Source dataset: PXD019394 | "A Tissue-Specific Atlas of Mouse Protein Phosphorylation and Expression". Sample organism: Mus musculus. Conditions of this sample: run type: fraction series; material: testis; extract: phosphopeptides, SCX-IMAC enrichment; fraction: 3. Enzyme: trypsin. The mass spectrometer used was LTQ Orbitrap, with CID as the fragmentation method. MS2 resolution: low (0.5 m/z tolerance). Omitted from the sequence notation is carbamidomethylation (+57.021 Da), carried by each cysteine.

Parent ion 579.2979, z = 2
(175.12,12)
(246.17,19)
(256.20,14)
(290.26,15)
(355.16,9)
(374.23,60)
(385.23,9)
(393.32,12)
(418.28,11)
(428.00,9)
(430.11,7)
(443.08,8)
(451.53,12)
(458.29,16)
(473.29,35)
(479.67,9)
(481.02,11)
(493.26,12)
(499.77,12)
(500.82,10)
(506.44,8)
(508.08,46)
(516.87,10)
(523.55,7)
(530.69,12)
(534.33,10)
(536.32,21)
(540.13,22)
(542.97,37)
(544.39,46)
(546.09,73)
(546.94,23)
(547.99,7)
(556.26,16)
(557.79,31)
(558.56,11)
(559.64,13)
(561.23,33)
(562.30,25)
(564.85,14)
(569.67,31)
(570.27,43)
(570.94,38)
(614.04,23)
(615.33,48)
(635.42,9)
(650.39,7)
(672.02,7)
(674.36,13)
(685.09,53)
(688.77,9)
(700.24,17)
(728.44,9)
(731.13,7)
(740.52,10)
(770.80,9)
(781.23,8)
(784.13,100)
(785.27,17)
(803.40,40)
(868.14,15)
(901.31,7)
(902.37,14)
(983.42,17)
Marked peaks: {"y1": 175.12, "y2": 290.26, "y3": 418.28, "y4": 546.09, "y5": 674.36, "y6": 803.40, "y7": 902.37, "y8^2": 508.08, "b2": 256.20, "b3": 355.16, "b6": 740.52, "b8": 983.42, "parent-H2O^2": 570.27, "y4 iso1": 546.94}
Matches:
1. (+43.01)-VLVEQQQDR (moderate)
Observed mass: 1156.581 Da